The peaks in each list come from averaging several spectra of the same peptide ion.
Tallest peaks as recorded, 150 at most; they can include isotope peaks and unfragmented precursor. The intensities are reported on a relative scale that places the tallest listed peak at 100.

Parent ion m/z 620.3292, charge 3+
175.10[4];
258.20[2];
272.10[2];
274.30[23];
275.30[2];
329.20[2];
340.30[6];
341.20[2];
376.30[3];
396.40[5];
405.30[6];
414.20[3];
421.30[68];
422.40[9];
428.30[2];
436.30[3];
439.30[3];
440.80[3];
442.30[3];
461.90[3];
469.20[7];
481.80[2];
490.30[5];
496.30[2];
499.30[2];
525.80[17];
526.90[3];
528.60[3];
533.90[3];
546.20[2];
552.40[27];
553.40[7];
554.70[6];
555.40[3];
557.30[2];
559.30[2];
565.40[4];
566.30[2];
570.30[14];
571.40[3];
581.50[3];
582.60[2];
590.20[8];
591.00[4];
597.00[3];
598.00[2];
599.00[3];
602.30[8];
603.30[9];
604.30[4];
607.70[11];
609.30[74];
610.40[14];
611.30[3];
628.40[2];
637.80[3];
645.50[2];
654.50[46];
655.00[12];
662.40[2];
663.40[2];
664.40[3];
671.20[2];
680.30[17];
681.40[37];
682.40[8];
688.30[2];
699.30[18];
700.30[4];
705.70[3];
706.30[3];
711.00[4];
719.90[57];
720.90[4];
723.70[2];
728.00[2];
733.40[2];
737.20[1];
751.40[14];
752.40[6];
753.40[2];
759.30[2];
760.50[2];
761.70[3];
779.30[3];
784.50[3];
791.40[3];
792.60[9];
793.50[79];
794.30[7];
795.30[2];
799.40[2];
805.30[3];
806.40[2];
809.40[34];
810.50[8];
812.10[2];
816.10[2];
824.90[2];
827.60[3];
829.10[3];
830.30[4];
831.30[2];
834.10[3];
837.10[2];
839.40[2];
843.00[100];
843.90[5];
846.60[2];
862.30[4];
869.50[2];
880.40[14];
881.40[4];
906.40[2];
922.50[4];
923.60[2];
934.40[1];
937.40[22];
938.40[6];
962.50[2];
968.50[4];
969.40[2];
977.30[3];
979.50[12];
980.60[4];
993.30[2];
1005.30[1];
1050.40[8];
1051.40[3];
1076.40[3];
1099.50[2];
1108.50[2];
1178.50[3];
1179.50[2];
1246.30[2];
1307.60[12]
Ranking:
1. PIEVGIAAEGLQEMFVR | near certain, 99%
Intensity explained: 68% | From protein: Vitellogenin-1 (VTG1, P87498) | Protein positions: 677-693 | Protein's organism: Gallus gallus | Stretches of unproven order: P1-E3
Marked peaks: y1 = 175.10 | y2 = 274.30 | b3 = 340.30 | y3 = 421.30 | y3 13C = 422.40 | b4 = 439.30 | y8++ = 490.30 | b5 = 496.30 | b11++ = 525.80 | y4 = 552.40 | y4 13C = 553.40 | b6 = 609.30 | b6 13C = 610.40 | b13++ = 654.50 | b7 = 680.30 | y5 = 681.40 | b14++ = 719.90 | b8 = 751.40 | b8 13C = 752.40 | y14++ = 760.50 | y6-H2O = 791.40 | b15++ = 793.50 | y6 = 809.40 | y6 13C = 810.50 | b16++ = 843.00 | b9 = 880.40 | y7 = 922.50 | y7 13C = 923.60 | b10 = 937.40 | b10 13C = 938.40 | y8 = 979.50 | y8 13C = 980.60 | y9 = 1108.50 | b12 = 1178.50 | b13 = 1307.60

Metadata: Sample origin: Gallus gallus. Method used for fragmentation: CID. Fragments were measured at unit resolution, so match them within 0.5 m/z.